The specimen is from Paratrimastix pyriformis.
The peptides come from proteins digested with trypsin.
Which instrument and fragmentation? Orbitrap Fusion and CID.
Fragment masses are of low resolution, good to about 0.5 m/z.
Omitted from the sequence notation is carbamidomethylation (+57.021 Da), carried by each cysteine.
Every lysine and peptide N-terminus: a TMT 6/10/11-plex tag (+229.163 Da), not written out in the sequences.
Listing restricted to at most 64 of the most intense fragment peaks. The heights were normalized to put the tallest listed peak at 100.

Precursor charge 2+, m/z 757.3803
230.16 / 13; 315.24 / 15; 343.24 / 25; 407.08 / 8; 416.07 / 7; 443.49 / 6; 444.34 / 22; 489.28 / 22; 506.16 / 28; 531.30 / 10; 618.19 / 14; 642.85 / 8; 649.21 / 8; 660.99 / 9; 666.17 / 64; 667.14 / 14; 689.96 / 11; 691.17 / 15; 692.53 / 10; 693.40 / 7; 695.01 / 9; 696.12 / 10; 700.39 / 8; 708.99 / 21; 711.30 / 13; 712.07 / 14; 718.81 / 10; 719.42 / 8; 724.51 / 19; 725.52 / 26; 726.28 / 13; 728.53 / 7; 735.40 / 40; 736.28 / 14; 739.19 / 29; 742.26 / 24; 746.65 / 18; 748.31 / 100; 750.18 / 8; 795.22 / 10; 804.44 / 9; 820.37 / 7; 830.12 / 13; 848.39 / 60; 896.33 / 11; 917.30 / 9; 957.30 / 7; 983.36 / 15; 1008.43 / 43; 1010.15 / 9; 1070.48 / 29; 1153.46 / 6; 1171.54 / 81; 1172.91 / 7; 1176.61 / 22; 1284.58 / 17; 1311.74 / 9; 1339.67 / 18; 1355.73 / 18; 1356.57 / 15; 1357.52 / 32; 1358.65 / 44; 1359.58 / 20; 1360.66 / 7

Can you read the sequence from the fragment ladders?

Precursor m/z = 757.3803, charge = 2+, neutral mass = 1512.746 Da.

The y series goes from the C-terminus, and its starting value is water plus a proton (19.018):
y 506.16: +487.14 = a gap that this step does not resolve
y 666.17: +160.01 = C(+57.02)
y 795.22: +129.05 = E
y 896.33: +101.11 = T
y 983.36: +87.03 = S
y 1070.48: +87.12 = S
y 1171.54: +101.06 = T
What is left from the last y ion to MH+: 342.21 = L/I with the terminal +229.16

b series from the N-terminal end, starting value H+ (1.007):
b1 343.24: +342.23 = L/I with the terminal +229.16
b2 444.34: +101.10 = T
b3 531.30: +86.96 = S
b5 719.42: +188.12 = a gap that may be G + M, or S + T (this step gives no order)
b6 848.39: +128.97 = E
b7 1008.43: +160.04 = C(+57.02)
b9 1176.61: +168.18 = a gap that may be A + P (this step gives no order)
b10 1339.67: +163.06 = Y
Gap from the last b ion to MH+ - H2O: 156.07 = R

Putting the steps together: LTSSTEC<gap 168.18>YR. This is not a full sequence. Mass does not tell L from I, so L stands for either.

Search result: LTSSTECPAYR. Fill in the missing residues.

168.18: PA, 168.090 by calculation
The whole peptide comes to 1512.745 Da, against 1512.746 measured.

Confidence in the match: very high
Peak assignments: 315.24 [a1], 343.24 [b1], 444.34 [b2], 489.28 [y4-NH3], 506.16 [y4], 531.30 [b3], 666.17 [y5], 667.14 [y5 13C], 719.42 [b5], 748.31 [p-H2O(2+)], 795.22 [y6], 820.37 [a6], 848.39 [b6], 896.33 [y7], 983.36 [y8], 1008.43 [b7], 1070.48 [y9], 1153.46 [y10-H2O], 1171.54 [y10], 1176.61 [b9], 1339.67 [b10]